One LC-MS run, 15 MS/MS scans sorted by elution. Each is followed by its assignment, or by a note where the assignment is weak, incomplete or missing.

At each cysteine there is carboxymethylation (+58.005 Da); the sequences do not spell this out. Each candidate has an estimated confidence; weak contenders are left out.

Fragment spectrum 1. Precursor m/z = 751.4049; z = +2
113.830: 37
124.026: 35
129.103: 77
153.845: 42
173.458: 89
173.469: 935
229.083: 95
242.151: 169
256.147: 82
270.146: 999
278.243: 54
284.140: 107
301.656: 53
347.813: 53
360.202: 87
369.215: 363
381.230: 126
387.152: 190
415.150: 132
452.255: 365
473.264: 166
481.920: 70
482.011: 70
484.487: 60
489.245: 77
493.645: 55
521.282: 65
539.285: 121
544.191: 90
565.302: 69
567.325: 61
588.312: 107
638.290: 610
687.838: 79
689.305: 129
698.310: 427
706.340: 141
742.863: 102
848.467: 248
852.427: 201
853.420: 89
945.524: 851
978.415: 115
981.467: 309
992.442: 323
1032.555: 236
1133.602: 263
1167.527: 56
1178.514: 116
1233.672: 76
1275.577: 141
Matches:
* (fo)-AAVVTSPPPTTAPHK 80%
Matched peaks: 129.103 -> y1-18, 242.151 -> a3, 270.146 -> b3, 369.215 -> b4, 381.230 -> y3, 452.255 -> b5-18, 473.264 -> y9^2, 539.285 -> b6-18, 565.302 -> int. PPPTTA, 848.467 -> b9, 945.524 -> y9, 1032.555 -> y10, 1133.602 -> y11

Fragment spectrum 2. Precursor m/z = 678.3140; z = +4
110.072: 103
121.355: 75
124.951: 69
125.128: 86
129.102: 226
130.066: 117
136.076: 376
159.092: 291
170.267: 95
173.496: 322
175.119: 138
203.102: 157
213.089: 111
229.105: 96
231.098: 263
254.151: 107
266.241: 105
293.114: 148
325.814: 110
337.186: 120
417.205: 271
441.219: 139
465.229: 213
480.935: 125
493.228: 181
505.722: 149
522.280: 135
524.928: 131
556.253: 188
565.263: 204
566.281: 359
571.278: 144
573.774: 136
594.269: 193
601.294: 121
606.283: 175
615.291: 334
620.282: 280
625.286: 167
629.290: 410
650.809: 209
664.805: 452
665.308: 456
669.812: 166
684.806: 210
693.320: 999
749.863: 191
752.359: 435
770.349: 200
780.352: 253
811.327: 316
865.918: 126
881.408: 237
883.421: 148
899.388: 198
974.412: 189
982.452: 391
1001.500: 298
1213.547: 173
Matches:
* RVEHNQSYS(fo)QAGITETEWTSGSSK 45%
* RVEHNQS(fo)YSQAGITETEWTSGSSK 40%
Organism: Homo sapiens
Matched peaks (best match): 110.072 -> immonium H, 129.102 -> y1-18, 136.076 -> immonium Y, 159.092 -> immonium W, 203.102 -> int. TE-28, 213.089 -> int. TE-18, 231.098 -> int. TE, 417.205 -> b7-18^2, 465.229 -> y5, 522.280 -> b4, 556.253 -> y10^2, 565.263 -> b9^2, 566.281 -> y6, 620.282 -> b10-18^2, 629.290 -> b10^2, 664.805 -> b11^2, 665.308 -> b11^2 13C, 684.806 -> b12-17^2, 693.320 -> b12^2, 749.863 -> b13^2, 752.359 -> y7, 881.408 -> y8, 982.452 -> y9

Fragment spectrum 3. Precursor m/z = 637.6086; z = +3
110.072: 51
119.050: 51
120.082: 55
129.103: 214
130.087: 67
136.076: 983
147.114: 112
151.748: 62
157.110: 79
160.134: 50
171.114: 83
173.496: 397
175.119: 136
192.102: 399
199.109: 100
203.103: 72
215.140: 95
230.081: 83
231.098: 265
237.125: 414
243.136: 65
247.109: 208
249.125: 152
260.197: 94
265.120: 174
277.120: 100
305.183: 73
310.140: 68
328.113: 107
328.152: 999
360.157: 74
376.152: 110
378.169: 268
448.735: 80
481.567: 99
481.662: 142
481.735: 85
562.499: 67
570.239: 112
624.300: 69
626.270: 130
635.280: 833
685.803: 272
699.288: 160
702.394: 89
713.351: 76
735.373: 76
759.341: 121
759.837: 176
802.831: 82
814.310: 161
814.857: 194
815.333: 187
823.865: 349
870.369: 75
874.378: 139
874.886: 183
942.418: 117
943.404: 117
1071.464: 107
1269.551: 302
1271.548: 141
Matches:
* YTEFTPTEKDEYACR 99%
Organism: Homo sapiens
Matched peaks: 120.082 -> immonium F, 136.076 -> immonium Y, 157.110 -> y1-18, 171.114 -> int. TP-28, 175.119 -> y1, 199.109 -> int. TP, 203.103 -> int. TE-28, 231.098 -> int. TE, 237.125 -> a2, 247.109 -> b2-18, 249.125 -> int. FT, 265.120 -> b2, 277.120 -> int. EF, 310.140 -> int. PTE-18, 328.152 -> int. PTE, 360.157 -> int. TEF-18, 376.152 -> b3-18, 378.169 -> int. TEF, 570.239 -> y4, 626.270 -> y10-18^2, 635.280 -> y10^2, 685.803 -> y11^2, 699.288 -> y5, 759.341 -> y12^2, 759.837 -> y12^2 13C, 814.310 -> y6, 814.857 -> y13-18^2, 823.865 -> y13^2, 874.378 -> y14^2, 874.886 -> y14^2 13C, 1269.551 -> y10

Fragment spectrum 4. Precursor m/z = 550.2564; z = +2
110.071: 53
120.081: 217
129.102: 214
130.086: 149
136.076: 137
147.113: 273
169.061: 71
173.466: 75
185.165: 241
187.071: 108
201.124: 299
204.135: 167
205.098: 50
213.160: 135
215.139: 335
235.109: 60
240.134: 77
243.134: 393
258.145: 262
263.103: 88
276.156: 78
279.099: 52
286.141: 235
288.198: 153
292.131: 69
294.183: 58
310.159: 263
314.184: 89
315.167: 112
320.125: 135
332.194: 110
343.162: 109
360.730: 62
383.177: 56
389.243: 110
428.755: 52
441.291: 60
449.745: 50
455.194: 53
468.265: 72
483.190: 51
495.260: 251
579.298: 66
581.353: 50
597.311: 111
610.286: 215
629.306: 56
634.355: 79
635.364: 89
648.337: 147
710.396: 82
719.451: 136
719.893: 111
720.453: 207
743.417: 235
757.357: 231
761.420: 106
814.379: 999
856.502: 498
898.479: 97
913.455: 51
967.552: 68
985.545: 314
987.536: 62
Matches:
* (fo)-SAVGFDYQGK 85%
Organism: Homo sapiens
Matched peaks: 120.081 -> immonium F, 129.102 -> y1-18, 130.086 -> y1-17, 136.076 -> immonium Y, 147.113 -> y1, 169.061 -> b2-18, 187.071 -> b2, 204.135 -> y2, 258.145 -> a3, 286.141 -> b3, 314.184 -> y3-18, 315.167 -> y3-17, 320.125 -> int. GFD, 332.194 -> y3, 343.162 -> b4, 483.190 -> int. GFDY, 495.260 -> y4, 610.286 -> y5, 757.357 -> y6, 814.379 -> y7, 913.455 -> y8

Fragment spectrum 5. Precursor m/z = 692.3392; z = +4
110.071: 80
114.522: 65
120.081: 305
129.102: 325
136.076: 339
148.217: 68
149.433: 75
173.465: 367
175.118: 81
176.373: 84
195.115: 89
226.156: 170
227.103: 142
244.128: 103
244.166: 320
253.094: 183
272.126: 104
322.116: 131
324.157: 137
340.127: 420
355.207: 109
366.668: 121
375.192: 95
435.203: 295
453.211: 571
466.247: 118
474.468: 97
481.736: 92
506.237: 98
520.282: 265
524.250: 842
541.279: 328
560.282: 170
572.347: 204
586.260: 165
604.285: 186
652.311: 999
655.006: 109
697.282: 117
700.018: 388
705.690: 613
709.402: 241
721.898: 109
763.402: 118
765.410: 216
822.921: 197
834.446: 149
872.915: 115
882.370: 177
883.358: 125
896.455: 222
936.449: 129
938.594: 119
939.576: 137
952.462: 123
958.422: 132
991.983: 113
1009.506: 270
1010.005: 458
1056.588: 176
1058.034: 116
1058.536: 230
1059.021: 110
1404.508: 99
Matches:
* (fo)-SHSLAQPPEFDSGVETFSIHAEKPK 85%
Organism: Homo sapiens
Matched peaks: 110.071 -> immonium H, 120.081 -> immonium F, 129.102 -> y1-18, 195.115 -> int. PP, 226.156 -> y2-18, 227.103 -> int. PE, 244.166 -> y2, 253.094 -> b2, 322.116 -> b3-18, 324.157 -> int. PPE, 340.127 -> b3, 355.207 -> y6^2, 366.668 -> b7-17^2, 375.192 -> b7^2, 435.203 -> b4-18, 453.211 -> b4, 466.247 -> int. HAEK, 506.237 -> b5-18, 520.282 -> y9-17^2, 524.250 -> b5, 572.347 -> y5, 586.260 -> int. PPEFD, 652.311 -> b6, 705.690 -> y19^3, 709.402 -> y6, 721.898 -> y13^2, 765.410 -> y14^2, 822.921 -> y15^2, 896.455 -> y16^2, 952.462 -> y17-17^2, 958.422 -> b9-17, 1009.506 -> y18^2, 1010.005 -> y18^2 13C, 1056.588 -> y9, 1058.034 -> y19^2, 1058.536 -> y19^2 13C

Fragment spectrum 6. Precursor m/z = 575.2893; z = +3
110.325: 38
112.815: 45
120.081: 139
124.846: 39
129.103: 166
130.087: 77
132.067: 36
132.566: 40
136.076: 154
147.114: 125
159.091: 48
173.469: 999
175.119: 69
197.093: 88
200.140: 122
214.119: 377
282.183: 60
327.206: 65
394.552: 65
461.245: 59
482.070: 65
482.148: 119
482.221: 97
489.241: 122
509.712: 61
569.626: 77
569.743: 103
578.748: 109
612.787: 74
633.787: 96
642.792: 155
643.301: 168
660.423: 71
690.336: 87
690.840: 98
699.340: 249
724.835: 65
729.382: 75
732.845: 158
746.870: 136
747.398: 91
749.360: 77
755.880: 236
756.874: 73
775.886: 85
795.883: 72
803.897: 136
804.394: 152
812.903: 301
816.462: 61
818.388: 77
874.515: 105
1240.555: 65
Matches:
* VNIIGEVVDQGSTNLK, carrying a calcium ion in place of two protons (+37.947 Da) at an undetermined site 40%
Matched peaks: 129.103 -> y1-18, 130.087 -> y1-17, 147.114 -> y1, 197.093 -> b2-17, 214.119 -> b2, 327.206 -> b3, 569.626 -> precursor-17^3, 633.787 -> y12-18^2, 642.792 -> y12^2, 690.336 -> y13-18^2, 690.840 -> y13-18^2 13C, 699.340 -> y13^2, 729.382 -> y7-18, 746.870 -> y14-18^2, 747.398 -> y7, 755.880 -> y14^2, 803.897 -> y15-18^2, 804.394 -> y15-17^2, 812.903 -> y15^2

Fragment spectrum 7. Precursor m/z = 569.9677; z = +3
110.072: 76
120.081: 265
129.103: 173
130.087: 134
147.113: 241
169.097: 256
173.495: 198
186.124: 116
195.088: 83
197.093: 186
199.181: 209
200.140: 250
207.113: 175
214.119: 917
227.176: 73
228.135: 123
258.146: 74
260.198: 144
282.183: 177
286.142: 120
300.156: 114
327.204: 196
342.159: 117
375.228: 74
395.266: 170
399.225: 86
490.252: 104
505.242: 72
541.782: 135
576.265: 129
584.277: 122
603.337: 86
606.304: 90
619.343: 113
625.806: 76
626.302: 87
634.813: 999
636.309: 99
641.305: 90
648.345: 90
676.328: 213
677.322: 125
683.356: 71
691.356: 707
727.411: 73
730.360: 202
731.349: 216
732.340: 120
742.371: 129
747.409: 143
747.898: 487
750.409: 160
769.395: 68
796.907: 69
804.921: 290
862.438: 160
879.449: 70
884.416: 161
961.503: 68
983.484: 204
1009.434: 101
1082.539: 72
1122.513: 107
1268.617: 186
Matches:
* VNIIGEVVDQGSTNLK and a sodium ion in place of a proton (+21.982 Da), position not fixed by the fragments 90%
Organism: Homo sapiens
Matched peaks: 129.103 -> y1-18, 130.087 -> y1-17, 147.113 -> y1, 186.124 -> a2, 197.093 -> b2-17, 199.181 -> int. II-28, 200.140 -> int. NI-28, 214.119 -> b2, 227.176 -> int. II, 228.135 -> int. NI, 260.198 -> y2, 286.142 -> int. GEV, 300.156 -> int. IGE, 327.204 -> b3, 399.225 -> int. IGEV, 541.782 -> y10^2, 606.304 -> y11^2, 619.343 -> y6, 625.806 -> y12-18^2, 626.302 -> y12-17^2, 634.813 -> y12^2, 691.356 -> y13^2, 747.409 -> y7, 747.898 -> y14^2, 804.921 -> y15^2, 884.416 -> y8, 961.503 -> b9, 983.484 -> y9, 1082.539 -> y10, 1268.617 -> y12

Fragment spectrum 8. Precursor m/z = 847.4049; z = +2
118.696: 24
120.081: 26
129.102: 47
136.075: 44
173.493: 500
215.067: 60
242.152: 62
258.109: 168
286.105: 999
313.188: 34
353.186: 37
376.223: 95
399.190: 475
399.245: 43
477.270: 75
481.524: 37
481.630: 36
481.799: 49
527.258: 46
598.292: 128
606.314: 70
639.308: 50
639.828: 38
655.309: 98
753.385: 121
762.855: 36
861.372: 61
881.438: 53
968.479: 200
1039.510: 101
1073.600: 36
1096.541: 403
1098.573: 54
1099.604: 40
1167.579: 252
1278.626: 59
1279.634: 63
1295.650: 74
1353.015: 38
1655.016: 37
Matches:
* (fo)-ADALQAGASQFETSAAK 90%
Matched peaks: 120.081 -> immonium F, 129.102 -> y1-18, 215.067 -> b2, 242.152 -> int. LQ, 258.109 -> a3, 286.105 -> b3, 313.188 -> int. ALQ, 376.223 -> y4, 399.190 -> b4, 477.270 -> y5, 527.258 -> b5, 598.292 -> b6, 606.314 -> y6, 639.308 -> y13-18^2, 655.309 -> b7, 753.385 -> y7, 881.438 -> y8, 968.479 -> y9, 1039.510 -> y10, 1096.541 -> y11, 1167.579 -> y12, 1278.626 -> y13-17, 1279.634 -> y13-17 13C, 1295.650 -> y13

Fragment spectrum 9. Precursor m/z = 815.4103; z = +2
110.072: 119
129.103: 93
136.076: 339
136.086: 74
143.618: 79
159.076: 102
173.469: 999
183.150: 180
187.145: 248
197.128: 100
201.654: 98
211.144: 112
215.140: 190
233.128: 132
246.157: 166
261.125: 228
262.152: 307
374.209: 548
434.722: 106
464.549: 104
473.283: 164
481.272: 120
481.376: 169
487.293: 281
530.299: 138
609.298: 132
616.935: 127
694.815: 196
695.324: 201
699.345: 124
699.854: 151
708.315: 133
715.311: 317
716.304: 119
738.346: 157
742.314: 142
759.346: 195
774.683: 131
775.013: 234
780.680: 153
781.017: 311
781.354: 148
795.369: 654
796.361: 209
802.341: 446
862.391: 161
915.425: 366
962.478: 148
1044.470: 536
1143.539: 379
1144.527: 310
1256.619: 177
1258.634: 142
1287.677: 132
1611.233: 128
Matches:
* LPYLVELSPD(-h2o)GSDSR 35%
* LPYLVELSPDGSD(-h2o)SR 35%
* LPYLVELSPDGS(-h2o)DSR 20%
Matched peaks (best match): 136.076 -> immonium Y, 183.150 -> a2, 211.144 -> b2, 262.152 -> y2, 374.209 -> b3, 473.283 -> int. PYLV, 487.293 -> b4, 715.311 -> y7, 802.341 -> y8, 915.425 -> y9, 1044.470 -> y10, 1143.539 -> y11, 1256.619 -> y12

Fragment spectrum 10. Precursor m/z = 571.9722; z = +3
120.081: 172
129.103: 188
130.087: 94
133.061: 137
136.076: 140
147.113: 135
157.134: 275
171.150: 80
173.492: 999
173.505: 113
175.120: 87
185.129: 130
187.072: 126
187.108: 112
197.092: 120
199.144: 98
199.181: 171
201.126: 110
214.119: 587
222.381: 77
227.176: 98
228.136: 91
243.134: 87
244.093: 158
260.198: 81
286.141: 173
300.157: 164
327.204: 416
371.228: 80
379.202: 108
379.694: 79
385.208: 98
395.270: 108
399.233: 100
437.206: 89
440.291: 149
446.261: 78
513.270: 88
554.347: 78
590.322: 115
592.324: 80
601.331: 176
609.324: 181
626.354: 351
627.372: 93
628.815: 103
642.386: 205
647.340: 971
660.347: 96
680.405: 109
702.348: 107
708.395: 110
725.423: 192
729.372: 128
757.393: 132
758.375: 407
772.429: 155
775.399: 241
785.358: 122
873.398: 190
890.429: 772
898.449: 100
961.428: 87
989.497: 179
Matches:
* VNIIGEVVDQGS(fo)TNLK 60%
* VNIIGEVVDQGST(fo)NLK 20%
Organism: Homo sapiens
Matched peaks (best match): 129.103 -> y1-18, 130.087 -> y1-17, 147.113 -> y1, 171.150 -> int. VV-28, 187.072 -> int. GE, 197.092 -> b2-17, 199.144 -> int. VV, 199.181 -> int. II-28, 214.119 -> b2, 227.176 -> int. II, 228.136 -> int. NI, 244.093 -> int. DQ, 260.198 -> y2, 286.141 -> int. GEV, 300.157 -> int. IGE, 327.204 -> b3, 379.202 -> y7-18^2, 379.694 -> y7-17^2, 385.208 -> int. GEVV, 437.206 -> y8-17^2, 440.291 -> b4, 590.322 -> y5, 609.324 -> b6-17, 626.354 -> b6, 628.815 -> y12-18^2, 647.340 -> y6, 708.395 -> b7-17, 725.423 -> b7, 757.393 -> y7-18, 758.375 -> y7-17, 775.399 -> y7, 873.398 -> y8-17, 890.429 -> y8, 989.497 -> y9

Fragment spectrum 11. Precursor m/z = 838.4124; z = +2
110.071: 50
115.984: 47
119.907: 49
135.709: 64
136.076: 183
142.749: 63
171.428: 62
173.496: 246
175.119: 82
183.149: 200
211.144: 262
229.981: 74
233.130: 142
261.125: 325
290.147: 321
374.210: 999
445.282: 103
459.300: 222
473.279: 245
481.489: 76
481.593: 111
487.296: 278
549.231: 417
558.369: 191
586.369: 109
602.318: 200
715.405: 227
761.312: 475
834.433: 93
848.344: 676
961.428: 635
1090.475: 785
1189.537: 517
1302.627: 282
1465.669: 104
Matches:
* LPYLVELSPDGSDS(fo)R 85%
Matched peaks: 136.076 -> immonium Y, 175.119 -> y1, 183.149 -> a2, 211.144 -> b2, 233.130 -> int. PY-28, 261.125 -> int. PY, 290.147 -> y2, 374.210 -> b3, 459.300 -> a4, 473.279 -> int. PYLV, 487.296 -> b4, 549.231 -> y5, 558.369 -> a5, 586.369 -> b5, 602.318 -> int. PYLVE, 715.405 -> b6, 761.312 -> y7, 848.344 -> y8, 961.428 -> y9, 1090.475 -> y10, 1189.537 -> y11, 1302.627 -> y12, 1465.669 -> y13

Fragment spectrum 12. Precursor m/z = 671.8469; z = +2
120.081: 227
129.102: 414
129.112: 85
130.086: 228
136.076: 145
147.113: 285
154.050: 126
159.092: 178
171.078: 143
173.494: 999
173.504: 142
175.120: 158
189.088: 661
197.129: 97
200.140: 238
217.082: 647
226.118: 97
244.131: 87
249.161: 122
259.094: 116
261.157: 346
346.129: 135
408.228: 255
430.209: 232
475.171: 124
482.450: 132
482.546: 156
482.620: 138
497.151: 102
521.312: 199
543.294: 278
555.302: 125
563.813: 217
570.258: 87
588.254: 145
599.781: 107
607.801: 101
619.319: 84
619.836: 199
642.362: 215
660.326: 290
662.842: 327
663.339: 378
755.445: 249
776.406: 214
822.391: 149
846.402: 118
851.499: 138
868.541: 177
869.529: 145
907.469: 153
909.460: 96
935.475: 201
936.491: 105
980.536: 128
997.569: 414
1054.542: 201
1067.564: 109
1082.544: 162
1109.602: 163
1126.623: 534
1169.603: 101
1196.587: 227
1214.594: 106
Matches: unassigned

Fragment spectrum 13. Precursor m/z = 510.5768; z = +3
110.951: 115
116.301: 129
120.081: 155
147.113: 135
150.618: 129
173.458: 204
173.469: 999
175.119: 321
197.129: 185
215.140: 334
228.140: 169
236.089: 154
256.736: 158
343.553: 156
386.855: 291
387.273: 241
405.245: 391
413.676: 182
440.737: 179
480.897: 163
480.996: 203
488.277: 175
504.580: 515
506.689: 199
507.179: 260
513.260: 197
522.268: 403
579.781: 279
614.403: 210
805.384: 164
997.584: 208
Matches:
* ELEDYIDNLLVR with a calcium ion in place of two protons (+37.947 Da); the site is not settled 90%
Matched peaks: 175.119 -> y1, 215.140 -> a2, 386.855 -> y9^3, 387.273 -> y3, 440.737 -> y7^2, 504.580 -> precursor-18^3, 513.260 -> y8-18^2, 522.268 -> y8^2, 579.781 -> y9^2, 614.403 -> y5

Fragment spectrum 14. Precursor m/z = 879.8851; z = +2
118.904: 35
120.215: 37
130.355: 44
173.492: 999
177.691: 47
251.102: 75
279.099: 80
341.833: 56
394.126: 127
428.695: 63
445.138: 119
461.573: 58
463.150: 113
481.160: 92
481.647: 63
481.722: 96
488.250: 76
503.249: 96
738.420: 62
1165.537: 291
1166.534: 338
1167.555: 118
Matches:
* (fo)-SYDSLPNFTAADCLR 35%
Matched peaks: 251.102 -> a2, 279.099 -> b2, 394.126 -> b3, 463.150 -> b4-18, 481.160 -> b4, 1165.537 -> y10, 1166.534 -> y10 13C

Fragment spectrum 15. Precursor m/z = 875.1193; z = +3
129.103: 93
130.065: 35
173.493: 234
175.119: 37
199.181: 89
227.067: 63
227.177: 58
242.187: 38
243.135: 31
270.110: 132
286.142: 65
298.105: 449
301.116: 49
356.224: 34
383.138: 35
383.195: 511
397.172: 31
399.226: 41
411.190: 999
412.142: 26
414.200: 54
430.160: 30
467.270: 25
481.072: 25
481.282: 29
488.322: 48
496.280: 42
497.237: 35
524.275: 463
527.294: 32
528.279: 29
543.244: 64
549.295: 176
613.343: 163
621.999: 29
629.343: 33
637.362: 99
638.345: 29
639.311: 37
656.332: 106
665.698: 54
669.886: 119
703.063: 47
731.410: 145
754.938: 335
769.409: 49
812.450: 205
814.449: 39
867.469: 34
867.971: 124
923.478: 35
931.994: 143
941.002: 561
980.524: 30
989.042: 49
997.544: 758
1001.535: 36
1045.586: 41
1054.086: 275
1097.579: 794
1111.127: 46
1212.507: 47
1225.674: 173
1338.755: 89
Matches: no confident match

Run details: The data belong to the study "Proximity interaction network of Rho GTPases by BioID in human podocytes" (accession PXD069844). The specimen is from Homo sapiens. BioID proximity labelling in immortalized human podocytes with BirA-tagged RhoA, Rac1 and Cdc42 baits. Baits cover wild-type, nucleotide-free and constitutively active forms to map interactors of each nucleotide state. Sample conditions: material: immortalized podocytes, streptavidin pulldown; treatment: BioID bait Rac1; genotype: wild type. Digestion protease: trypsin. Data were collected on Orbitrap Fusion.